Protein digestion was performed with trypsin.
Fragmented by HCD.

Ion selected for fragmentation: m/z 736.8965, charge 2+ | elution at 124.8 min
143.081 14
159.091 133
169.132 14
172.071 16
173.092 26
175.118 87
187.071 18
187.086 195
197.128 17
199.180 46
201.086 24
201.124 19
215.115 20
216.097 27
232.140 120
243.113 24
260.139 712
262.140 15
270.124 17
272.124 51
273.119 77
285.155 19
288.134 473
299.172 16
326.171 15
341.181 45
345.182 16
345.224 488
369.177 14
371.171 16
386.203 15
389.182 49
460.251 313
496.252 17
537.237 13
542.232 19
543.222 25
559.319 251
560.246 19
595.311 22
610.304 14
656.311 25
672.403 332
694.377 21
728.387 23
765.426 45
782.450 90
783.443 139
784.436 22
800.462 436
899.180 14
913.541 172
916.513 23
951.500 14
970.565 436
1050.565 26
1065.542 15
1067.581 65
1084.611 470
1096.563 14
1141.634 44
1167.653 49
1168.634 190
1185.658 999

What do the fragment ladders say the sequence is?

Taking the precursor at m/z 736.8965 with its charge of 2+, we get a neutral mass of 1471.778 Da.

We read the y series from the C-terminus, starting from water plus a proton (19.018):
y1 175.118: +156.100 = R
y2 232.140: +57.022 = G
y3 345.224: +113.084 = L/I
y4 460.251: +115.027 = D
y5 559.319: +99.068 = V
y6 672.403: +113.084 = L/I
y7 800.462: +128.059 = Q
y8 913.541: +113.079 = L/I
y9 970.565: +57.024 = G
y10 1084.611: +114.046 = N
y11 1185.658: +101.047 = T
What remains between the final y ion and the whole peptide (MH+)? 287.13 = a gap that fits M + R, or T + W (order open)

Series: b; read from: N-terminus; start: a proton (1.007):
b2 288.134: +287.127 = a gap that fits M + R, or T + W (order open)
b3 389.182: +101.048 = T
b5 560.246: +171.064 = a gap that fits G + N (order open)

The steps fix [gap 287.127]TNGLQLVDLGR, where a mass stands for residues that they leave open. Read L as L or I.

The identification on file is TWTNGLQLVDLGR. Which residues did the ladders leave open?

TW weighs 287.127, for the gap of 287.127.
Total: 1471.778 Da calculated, 1471.778 Da from the precursor.

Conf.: confident
Fragment assignments: 159.091: imm(W) | 172.071: int. NG | 175.118: y1 | 215.115: y2-17 | 216.097: int. TN | 232.140: y2 | 260.139: a2 | 270.124: b2-18 | 273.119: int. TNG | 285.155: int. NGL | 288.134: b2 | 299.172: int. GLQ | 345.224: y3 | 371.171: b3-18 | 386.203: int. TNGL | 389.182: b3 | 460.251: y4 | 542.232: b5-18 | 543.222: b5-17 | 559.319: y5 | 560.246: b5 | 672.403: y6 | 728.387: parent-17^2 | 782.450: y7-18 | 800.462: y7 | 913.541: y8 | 970.565: y9 | 1067.581: y10-17 | 1084.611: y10 | 1167.653: y11-18 | 1168.634: y11-17 | 1185.658: y11